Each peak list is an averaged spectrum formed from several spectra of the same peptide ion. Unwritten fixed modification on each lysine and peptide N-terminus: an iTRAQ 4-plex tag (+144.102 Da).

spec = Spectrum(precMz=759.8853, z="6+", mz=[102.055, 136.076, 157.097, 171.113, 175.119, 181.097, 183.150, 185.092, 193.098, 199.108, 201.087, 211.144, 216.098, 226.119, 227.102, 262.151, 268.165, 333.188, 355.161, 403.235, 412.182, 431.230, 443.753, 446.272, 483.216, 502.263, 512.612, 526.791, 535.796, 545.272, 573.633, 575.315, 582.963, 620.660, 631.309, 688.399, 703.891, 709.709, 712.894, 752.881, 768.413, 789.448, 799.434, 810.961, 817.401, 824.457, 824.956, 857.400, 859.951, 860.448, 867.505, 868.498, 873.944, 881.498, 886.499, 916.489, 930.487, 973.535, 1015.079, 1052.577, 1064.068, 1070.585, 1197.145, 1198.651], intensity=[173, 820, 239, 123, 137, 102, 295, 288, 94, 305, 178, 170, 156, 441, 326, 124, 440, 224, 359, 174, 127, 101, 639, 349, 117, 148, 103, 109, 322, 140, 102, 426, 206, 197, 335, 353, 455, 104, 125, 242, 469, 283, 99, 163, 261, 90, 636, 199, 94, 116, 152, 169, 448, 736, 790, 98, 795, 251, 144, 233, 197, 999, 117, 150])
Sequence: RGVHKEGS[Phospho]LGDELLPLGYAEPEPQEGASAGAPSPTLELASR - good
Mods: phosphorylation on S8; Formula: C189[13C]6H314N53[15N]2O68P; Theoretical neutral mass: 4553.2683 Da; Explained intensity: 90%; Backbone bonds with an ion: 16 of 40; Protein match: BTB/POZ domain-containing protein KCTD12 (Kctd12, Q6WVG3); Residues: 146-186; Order not fixed by the main ion series: R1-D11, P15-G17, Y18-A29, G30-A31
Marked peaks: immonium E at 102.055 | immonium Y at 136.076 | GV internal at 157.097 | LG internal at 171.113 | y1 at 175.119 | PT-H2O internal at 181.097 | LP-CO internal at 183.150 | PS internal at 185.092 | PT internal at 199.108 | AE internal at 201.087 | LP internal at 211.144 | GAS internal at 216.098 | PQ internal at 226.119 | EP internal at 227.102 | y2 at 262.151 | PLG internal at 268.165 | y3 at 333.188 | EPQ internal at 355.161 | PQEG internal at 412.182 | PLGY internal at 431.230 | y8^2 at 443.753 | y4 at 446.272 | PQEGA internal at 483.216 | PLGYA internal at 502.263 | y10-H2O^2 at 526.791 | y10^2 at 535.796 | b12^3 at 545.272 | y5 at 575.315 | b13^3 at 582.963 | b14^3 at 620.660 | PLGYAE internal at 631.309 | y6 at 688.399 | b11-H3PO4^2 at 703.891 | b17^3 at 709.709 | b11^2 at 752.881 | b12-H3PO4^2 at 768.413 | y7 at 789.448 | b12^2 at 817.401 | b13-H3PO4^2 at 824.956 | y8-H2O at 868.498 | b13^2 at 873.944 | b14-H3PO4^2 at 881.498 | y8 at 886.499 | b14^2 at 930.487 | y9 at 973.535 | b17-H3PO4^2 at 1015.079 | y10-H2O at 1052.577 | b17^2 at 1064.068 | y10 at 1070.585 | y12 at 1198.651

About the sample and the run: This sample is of Mus musculus origin. MS/MS fragmentation: HCD.